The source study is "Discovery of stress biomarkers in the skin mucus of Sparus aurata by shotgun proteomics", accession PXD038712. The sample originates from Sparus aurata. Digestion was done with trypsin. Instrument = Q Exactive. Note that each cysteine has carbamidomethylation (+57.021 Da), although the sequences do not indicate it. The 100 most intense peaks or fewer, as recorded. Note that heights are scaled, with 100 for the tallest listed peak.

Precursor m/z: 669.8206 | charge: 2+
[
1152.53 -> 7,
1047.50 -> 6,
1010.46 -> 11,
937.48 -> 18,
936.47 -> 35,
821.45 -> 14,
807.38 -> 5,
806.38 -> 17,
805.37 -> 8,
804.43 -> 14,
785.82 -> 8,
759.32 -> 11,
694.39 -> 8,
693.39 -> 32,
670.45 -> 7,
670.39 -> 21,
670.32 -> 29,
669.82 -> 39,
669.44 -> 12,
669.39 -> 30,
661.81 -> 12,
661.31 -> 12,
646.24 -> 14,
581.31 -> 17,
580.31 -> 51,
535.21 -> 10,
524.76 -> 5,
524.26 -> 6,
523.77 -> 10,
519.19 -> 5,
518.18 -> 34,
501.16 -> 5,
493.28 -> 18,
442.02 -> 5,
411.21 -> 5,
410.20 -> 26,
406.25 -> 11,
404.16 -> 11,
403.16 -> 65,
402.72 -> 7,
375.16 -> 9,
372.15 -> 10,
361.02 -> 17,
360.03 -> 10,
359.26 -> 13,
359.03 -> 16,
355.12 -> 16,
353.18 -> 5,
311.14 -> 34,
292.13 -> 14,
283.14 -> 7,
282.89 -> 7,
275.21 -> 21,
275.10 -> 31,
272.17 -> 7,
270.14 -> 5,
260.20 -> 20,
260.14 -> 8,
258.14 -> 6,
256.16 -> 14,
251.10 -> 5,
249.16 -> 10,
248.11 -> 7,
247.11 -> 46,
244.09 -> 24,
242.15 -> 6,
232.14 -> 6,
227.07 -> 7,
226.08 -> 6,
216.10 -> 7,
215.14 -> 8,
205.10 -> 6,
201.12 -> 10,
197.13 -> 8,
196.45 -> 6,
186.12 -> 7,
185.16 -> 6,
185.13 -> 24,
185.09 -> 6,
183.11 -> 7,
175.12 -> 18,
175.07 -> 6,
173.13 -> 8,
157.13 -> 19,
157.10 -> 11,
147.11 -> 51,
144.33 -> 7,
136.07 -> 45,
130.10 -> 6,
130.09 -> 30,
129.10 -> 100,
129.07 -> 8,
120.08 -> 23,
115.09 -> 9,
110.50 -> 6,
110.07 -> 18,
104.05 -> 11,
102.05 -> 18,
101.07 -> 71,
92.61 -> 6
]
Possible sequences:
  (pyro)-QYQDQLSSMKK: almost certain, 99%
Mods: cyclisation to pyroglutamate on the N-terminus
Elemental formula: C57H91N15O20S
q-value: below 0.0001
Protein match: POF1B helix-loop-helix domain-containing protein (pof1b, A0A671VND1)
Protein's organism: Sparus aurata
Measured neutral mass: 1337.627 Da
Order not fixed by the main ion series: Q1-Y2
Labelled peaks: 147.11 is y1; 275.21 is y2; 406.25 is y3; 493.28 is y4; 580.31 is y5; 693.39 is y6; 821.45 is y7; 936.47 is y8; 275.10 is b2; 403.16 is b3; 518.18 is b4; 646.24 is b5; 759.32 is b6; 129.10 is y1-H2O; 130.09 is y1-NH3; 804.43 is y7-NH3; 402.72 is y7-NH3 2+; 1047.50 is y9-NH3; 523.77 is y9-H2O 2+; 524.26 is y9-NH3 2+; 501.16 is b4-NH3; 247.11 is a2; 375.16 is a3; 669.82 is precursor 2+; 173.13 is internal LS-CO; 175.07 is internal SS; 183.11 is internal LS-H2O; 201.12 is internal LS; 216.10 is internal QD-CO; 242.15 is internal QL; 244.09 is internal QD; 260.14 is internal MK; 292.13 is internal YQ; 372.15 is internal QDQ; 535.21 is internal YQDQ; 101.07 is immonium Q; 104.05 is immonium M; 136.07 is immonium Y; 130.10 is y1-H2O 13C; 248.11 is a2 13C; 404.16 is b3 13C; 519.19 is b4 13C; 524.76 is y9-NH3 2+ 13C; 581.31 is y5 13C; 670.32 is precursor 2+ 13C; 694.39 is y6 13C; 937.48 is y8 13C